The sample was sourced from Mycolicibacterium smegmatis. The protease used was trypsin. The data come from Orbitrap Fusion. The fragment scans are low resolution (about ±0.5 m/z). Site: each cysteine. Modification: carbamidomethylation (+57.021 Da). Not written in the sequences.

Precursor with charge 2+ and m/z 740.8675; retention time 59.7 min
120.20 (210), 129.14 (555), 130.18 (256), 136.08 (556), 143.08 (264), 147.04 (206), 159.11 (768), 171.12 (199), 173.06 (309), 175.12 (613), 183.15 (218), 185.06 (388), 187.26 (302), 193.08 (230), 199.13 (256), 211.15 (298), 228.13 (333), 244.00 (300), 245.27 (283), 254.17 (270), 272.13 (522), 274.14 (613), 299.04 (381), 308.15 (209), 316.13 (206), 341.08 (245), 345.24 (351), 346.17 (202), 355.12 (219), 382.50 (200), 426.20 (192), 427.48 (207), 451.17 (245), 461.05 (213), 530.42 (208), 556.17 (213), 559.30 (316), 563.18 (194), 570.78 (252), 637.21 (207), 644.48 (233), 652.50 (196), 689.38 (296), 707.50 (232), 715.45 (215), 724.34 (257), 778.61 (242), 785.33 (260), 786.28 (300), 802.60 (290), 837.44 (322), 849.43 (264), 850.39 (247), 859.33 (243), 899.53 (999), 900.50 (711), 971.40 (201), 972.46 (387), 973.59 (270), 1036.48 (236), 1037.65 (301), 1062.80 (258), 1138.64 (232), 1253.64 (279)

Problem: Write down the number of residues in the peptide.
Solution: 13 residues.

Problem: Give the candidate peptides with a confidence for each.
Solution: VQDTAELSFTDVR, 99%

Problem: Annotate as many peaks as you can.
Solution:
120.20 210 imm(F)
129.14 555 none
130.18 256 none
136.08 556 none
143.08 264 none
147.04 206 none
159.11 768 none
171.12 199 none
173.06 309 none
175.12 613 y1
183.15 218 none
185.06 388 none
187.26 302 none
193.08 230 none
199.13 256 none
211.15 298 b2-NH3
228.13 333 b2
244.00 300 none
245.27 283 none
254.17 270 none
272.13 522 none
274.14 613 y2
299.04 381 none
308.15 209 none
316.13 206 none
341.08 245 none
345.24 351 none
346.17 202 none
355.12 219 none
382.50 200 none
426.20 192 b4-H2O
427.48 207 none
451.17 245 none
461.05 213 none
530.42 208 none
556.17 213 none
559.30 316 none
563.18 194 none
570.78 252 none
637.21 207 y5
644.48 233 none
652.50 196 none
689.38 296 none
707.50 232 none
715.45 215 none
724.34 257 y6
778.61 242 none
785.33 260 none
786.28 300 none
802.60 290 none
837.44 322 y7
849.43 264 none
850.39 247 none
859.33 243 none
899.53 999 none
900.50 711 none
971.40 201 none
972.46 387 none
973.59 270 none
1036.48 236 none
1037.65 301 y9
1062.80 258 none
1138.64 232 y10
1253.64 279 y11